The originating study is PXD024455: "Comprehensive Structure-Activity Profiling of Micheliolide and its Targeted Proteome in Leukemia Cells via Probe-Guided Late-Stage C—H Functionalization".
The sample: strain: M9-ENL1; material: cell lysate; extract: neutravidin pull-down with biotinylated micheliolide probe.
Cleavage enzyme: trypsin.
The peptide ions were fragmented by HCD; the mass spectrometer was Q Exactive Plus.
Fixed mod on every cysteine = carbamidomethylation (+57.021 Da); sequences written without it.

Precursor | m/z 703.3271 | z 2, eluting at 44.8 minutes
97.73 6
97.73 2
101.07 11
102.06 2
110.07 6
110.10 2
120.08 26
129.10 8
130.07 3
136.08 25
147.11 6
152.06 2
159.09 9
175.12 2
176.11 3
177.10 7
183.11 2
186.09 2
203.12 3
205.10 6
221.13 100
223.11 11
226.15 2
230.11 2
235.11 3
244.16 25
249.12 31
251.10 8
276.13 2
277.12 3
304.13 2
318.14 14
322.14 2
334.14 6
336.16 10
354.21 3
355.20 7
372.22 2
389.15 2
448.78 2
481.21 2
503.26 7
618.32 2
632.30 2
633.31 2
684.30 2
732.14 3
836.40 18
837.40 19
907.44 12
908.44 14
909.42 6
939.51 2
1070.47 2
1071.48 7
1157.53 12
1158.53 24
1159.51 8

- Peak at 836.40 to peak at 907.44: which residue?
  The step is 71.04; alanine (A) has residue mass 71.04 and matches it.

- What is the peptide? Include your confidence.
  TFSYAGFEMQPK, 99%

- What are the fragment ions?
  101.07,immonium Q
102.06,immonium E
120.08,immonium F
129.10,y1-H2O
136.08,immonium Y
147.11,y1
177.10,int. GF-CO
205.10,int. GF
221.13,a2
223.11,int. SY-CO
226.15,y2-H2O
235.11,int. FS
244.16,y2
249.12,b2
251.10,int. SY
276.13,int. AGF
277.12,int. FE
304.13,int. SYA-H2O
318.14,b3-H2O
322.14,int. SYA
334.14,int. GFE
336.16,b3
354.21,y3-H2O
355.20,y3-NH3
372.22,y3
389.15,int. EMQ
481.21,b4-H2O
503.26,y4
632.30,y5
836.40,y7
837.40,y7 13C
907.44,y8
1157.53,y10